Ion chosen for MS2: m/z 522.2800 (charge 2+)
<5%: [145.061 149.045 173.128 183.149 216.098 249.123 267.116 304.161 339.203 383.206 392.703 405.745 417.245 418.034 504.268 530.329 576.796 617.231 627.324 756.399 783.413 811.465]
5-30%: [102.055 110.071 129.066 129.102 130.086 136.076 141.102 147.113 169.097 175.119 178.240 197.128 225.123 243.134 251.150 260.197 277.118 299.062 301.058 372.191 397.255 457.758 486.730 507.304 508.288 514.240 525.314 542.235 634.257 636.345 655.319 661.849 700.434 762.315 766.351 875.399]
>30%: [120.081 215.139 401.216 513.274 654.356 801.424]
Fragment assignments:
- y1 +K, 147.113
- y2 +L, 260.197
- y3 +H, 397.255
- y4 +Q, 525.314
- y5 +E, 654.356
- y6 +F, 801.424
- y6++, 401.216
- y7++ +I, 457.758
- b2 +EI, 243.134
- y1-H2O, 129.102
- y1-NH3, 130.086
- y4-H2O, 507.304
- y4-NH3, 508.288
- y5-H2O, 636.345
- y6-H2O, 783.413
- y6-NH3++, 392.703
- b2-H2O, 225.123
- b3-H2O, 372.191
- b6-H2O, 766.351
- a1, 102.055
- a2, 215.139
- prec-H2O++, 513.274
- internal FE-CO, 249.123
- internal HL, 251.150
- internal FE, 277.118
- internal FEQH, 542.235
- imm H, 110.071
- imm F, 120.081
Proposed sequence: EIFEQHLK (prob. 99%)
PTMs: none | Chemical formula: C48H74N12O14 | Theoretical neutral mass: 1042.5447 Da | Bond coverage: 7 of 7 | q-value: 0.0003 | Neutral mass: 1042.545 Da

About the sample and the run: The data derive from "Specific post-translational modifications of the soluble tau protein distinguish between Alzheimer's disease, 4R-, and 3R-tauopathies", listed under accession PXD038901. Sample: Homo sapiens. Sample details: material: post mortem brain cortex. Digestion protease: trypsin. MS/MS on Orbitrap Fusion Lumos, fragmentation by HCD.